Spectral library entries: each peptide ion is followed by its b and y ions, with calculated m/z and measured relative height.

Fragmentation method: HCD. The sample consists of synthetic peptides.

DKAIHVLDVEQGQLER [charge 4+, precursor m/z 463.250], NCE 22
{175.119, 12.0%} y1
{209.126, 8.0%} y3 2+
{273.156, 7.0%} y4 2+
{301.666, 7.0%} y5 2+
{304.162, 38.0%} y2
{332.692, 2.0%} b6 2+
{365.696, 8.0%} y6 2+
{374.205, 2.0%} b10 3+
{389.235, 2.0%} b7 2+
{416.891, 11.0%} b11 3+
{417.246, 97.0%} y3
{428.250, 5.0%} b4
{435.898, 15.0%} b12 3+
{446.748, 35.0%} b8 2+
{496.282, 90.0%} b9 2+
{536.290, 2.0%} y14 3+
{545.304, 24.0%} y4
{560.803, 100.0%} b10 2+
{565.309, 2.0%} b5
{602.326, 77.0%} y5
{624.833, 23.0%} b11 2+
{653.344, 21.0%} b12 2+
{664.378, 3.0%} b6
{717.373, 9.0%} b13 2+
{730.384, 12.0%} y6
{777.462, 2.0%} b7
{892.489, 10.0%} b8
{991.557, 5.0%} b9
{1120.600, 2.0%} b10

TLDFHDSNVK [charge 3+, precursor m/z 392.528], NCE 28
{147.113, 63.0%} y1
{215.139, 15.0%} b2
{246.181, 13.0%} y2
{350.175, 100.0%} y6 2+
{423.709, 59.0%} y7 2+
{447.256, 19.0%} y4
{481.222, 97.0%} y8 2+
{537.764, 41.0%} y9 2+
{562.283, 54.0%} y5
{699.342, 46.0%} y6
{846.410, 11.0%} y7

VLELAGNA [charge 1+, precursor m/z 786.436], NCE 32
{204.098, 7.0%} y2
{213.160, 57.0%} b2
{261.119, 8.0%} y3
{332.156, 11.0%} y4
{342.202, 100.0%} b3
{445.241, 8.0%} y5
{455.286, 19.0%} b4
{526.324, 7.0%} b5
{574.283, 4.0%} y6

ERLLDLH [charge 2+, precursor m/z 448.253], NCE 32
{156.077, 75.0%} y1
{269.161, 22.0%} y2
{286.151, 4.0%} b2
{383.732, 3.0%} y6 2+
{384.188, 2.0%} y3
{399.235, 2.0%} b3
{497.272, 1.0%} y4
{512.319, 3.0%} b4
{627.346, 100.0%} b5
{740.430, 19.0%} b6

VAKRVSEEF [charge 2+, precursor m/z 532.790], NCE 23
{166.086, 20.0%} y1
{171.113, 8.0%} b2
{295.129, 11.0%} y2
{385.730, 5.0%} b7 2+
{447.738, 21.0%} y7 2+
{450.251, 100.0%} b8 2+
{455.309, 7.0%} b4
{483.256, 19.0%} y8 2+
{554.377, 8.0%} b5
{610.272, 3.0%} y5
{641.409, 5.0%} b6
{766.373, 10.0%} y6
{770.452, 28.0%} b7
{894.468, 18.0%} y7
{899.495, 17.0%} b8
{965.505, 6.0%} y8

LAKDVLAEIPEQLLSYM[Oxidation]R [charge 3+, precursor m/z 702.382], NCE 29
{175.119, 4.0%} y1
{185.128, 2.0%} b2
{322.154, 3.0%} y2
{343.171, 3.0%} y5 2+
{356.224, 2.0%} b7 2+
{420.745, 10.0%} b8 2+
{428.250, 5.0%} b4
{463.742, 1.0%} y7 2+
{477.287, 2.0%} b9 2+
{485.218, 12.0%} y3
{527.319, 12.0%} b5
{528.263, 3.0%} y8 2+
{572.250, 55.0%} y4
{576.790, 100.0%} y9 2+
{633.332, 8.0%} y10 2+
{640.403, 16.0%} b6
{654.364, 7.0%} b12 2+
{685.334, 52.0%} y5
{710.906, 5.0%} b13 2+
{711.440, 17.0%} b7
{798.418, 27.0%} y6
{840.483, 76.0%} b8
{926.476, 23.0%} y7
{953.567, 55.0%} b9
{1055.519, 12.0%} y8
{1152.572, 59.0%} y9
{1179.662, 3.0%} b11
{1265.656, 1.0%} y10
{1307.721, 5.0%} b12
{1420.805, 2.0%} b13

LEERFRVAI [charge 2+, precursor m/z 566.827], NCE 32
{132.102, 6.0%} y1
{203.139, 5.0%} y2
{243.134, 8.0%} b2
{381.243, 12.0%} y6 2+
{416.227, 9.0%} b6 2+
{445.764, 55.0%} y7 2+
{458.309, 2.0%} y4
{465.761, 2.0%} b7 2+
{501.280, 4.0%} b8 2+
{510.285, 100.0%} y8 2+
{528.278, 2.0%} b4
{605.377, 5.0%} y5
{675.346, 1.0%} b5

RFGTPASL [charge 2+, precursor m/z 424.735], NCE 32
{132.102, 63.0%} y1
{219.134, 59.0%} y2
{280.153, 2.0%} b5 2+
{304.177, 2.0%} b2
{359.188, 2.0%} b7 2+
{361.198, 5.0%} b3
{387.224, 4.0%} y4
{462.246, 100.0%} b4
{559.299, 8.0%} b5
{630.336, 80.0%} b6
{717.368, 39.0%} b7